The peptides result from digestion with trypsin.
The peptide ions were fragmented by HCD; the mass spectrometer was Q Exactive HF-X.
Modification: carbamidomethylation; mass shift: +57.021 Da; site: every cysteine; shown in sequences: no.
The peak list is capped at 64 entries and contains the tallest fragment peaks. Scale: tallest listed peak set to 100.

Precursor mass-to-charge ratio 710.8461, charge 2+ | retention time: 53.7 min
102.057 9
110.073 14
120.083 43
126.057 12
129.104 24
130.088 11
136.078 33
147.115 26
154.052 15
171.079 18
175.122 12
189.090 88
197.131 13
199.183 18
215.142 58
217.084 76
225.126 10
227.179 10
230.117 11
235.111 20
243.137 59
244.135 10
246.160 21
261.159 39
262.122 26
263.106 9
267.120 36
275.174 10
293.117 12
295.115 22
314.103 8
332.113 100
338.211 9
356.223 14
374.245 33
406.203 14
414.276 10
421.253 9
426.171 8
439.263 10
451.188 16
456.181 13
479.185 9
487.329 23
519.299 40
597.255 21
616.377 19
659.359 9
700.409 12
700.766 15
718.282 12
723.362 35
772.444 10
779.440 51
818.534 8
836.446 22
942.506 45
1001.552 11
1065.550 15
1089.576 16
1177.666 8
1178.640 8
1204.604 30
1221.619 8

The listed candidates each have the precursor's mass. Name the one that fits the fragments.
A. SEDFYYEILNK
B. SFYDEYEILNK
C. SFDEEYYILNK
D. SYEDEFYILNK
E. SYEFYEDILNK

Choose A, SEDFYYEILNK. For the b and y ions, the match counts are 12 for A, 7 for B, 7 for C, 4 for D and 4 for E.

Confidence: 0.99
Peak labels:
| m/z | ion |
|---|---|
| 147.12 | y1 |
| 261.16 | y2 |
| 374.25 | y3 |
| 487.33 | y4 |
| 616.38 | y5 |
| 779.44 | y6 |
| 942.51 | y7 |
| 1089.58 | y8 |
| 1204.60 | y9 |
| 217.08 | b2 |
| 332.11 | b3 |
| 479.19 | b4 |
| 129.10 | y1-H2O |
| 130.09 | y1-NH3 |
| 244.14 | y2-NH3 |
| 314.10 | b3-H2O |
| 189.09 | a2 |
| 451.19 | a4 |
| 199.18 | internal IL-CO |
| 227.18 | internal IL |
| 235.11 | internal DF-CO |
| 263.11 | internal DF |
| 293.12 | internal YE |
| 406.20 | internal YEI |
| 426.17 | internal DFY |
| 456.18 | internal YYE |
| 102.06 | imm(E) |
| 120.08 | imm(F) |
| 136.08 | imm(Y) |
Likely also present: ELLTQLGM[Oxidation]PFQK, charge 2, m/z 710.89; its peaks: b2 243.14, y2 275.17, b3 356.22, y4 519.30, y6 723.36, y7 836.45, y9 1065.55, y10 1178.64